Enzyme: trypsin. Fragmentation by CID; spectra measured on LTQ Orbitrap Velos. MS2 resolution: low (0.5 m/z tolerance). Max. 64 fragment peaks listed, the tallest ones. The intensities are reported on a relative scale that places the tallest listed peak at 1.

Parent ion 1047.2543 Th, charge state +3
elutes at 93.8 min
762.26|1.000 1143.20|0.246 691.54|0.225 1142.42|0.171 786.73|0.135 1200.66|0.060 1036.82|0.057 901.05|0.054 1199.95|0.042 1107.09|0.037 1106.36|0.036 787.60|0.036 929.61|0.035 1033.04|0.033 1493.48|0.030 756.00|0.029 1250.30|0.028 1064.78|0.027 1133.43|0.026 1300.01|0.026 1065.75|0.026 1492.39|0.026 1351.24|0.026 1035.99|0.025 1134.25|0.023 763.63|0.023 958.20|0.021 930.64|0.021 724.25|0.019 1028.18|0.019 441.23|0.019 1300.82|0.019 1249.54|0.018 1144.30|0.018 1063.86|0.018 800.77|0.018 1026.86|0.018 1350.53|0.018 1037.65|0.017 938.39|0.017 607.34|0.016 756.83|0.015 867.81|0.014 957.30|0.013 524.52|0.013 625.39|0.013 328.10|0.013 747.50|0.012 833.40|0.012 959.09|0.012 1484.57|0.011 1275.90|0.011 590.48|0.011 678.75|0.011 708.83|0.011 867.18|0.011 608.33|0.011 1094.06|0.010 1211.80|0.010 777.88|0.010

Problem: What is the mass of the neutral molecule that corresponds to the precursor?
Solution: The calculation (m/z − 1.00728) × 3 returns 3138.741 Da.

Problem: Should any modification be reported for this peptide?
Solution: Yes. Reportable: N-ethylmaleimide on C1, a TMT 6/10/11-plex tag on K16 and a TMT 6/10/11-plex tag on K23.

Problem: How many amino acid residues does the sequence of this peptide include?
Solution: 23 amino acid residues.

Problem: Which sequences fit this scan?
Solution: C(nem)VLTTVDPDTGIIDRK(tmt)EPLETLK(tmt) (99%)

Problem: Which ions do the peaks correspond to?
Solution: 762.26 = y16+++ | 691.54 = y14+++ | 1142.42 = y16++ | 786.73 = y9++ | 1199.95 = y17++ | 1106.36 = b17++ | 929.61 = y6+ | 1300.01 = y19++ | 1035.99 = y14++ | 930.64 = y6+ M+1

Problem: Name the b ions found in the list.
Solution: b17.

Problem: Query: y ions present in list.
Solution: y6, y9, y14, y16, y17 and y19.

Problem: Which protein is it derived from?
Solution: Mitochondrial amidoxime reducing component 2 (Mtarc2, Q922Q1), residues 274 to 296.

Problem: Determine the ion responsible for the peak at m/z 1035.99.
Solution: Peak m/z 1035.99 -> y14++: the last 14 residues (TGIIDRKEPLETLK), charge 2+.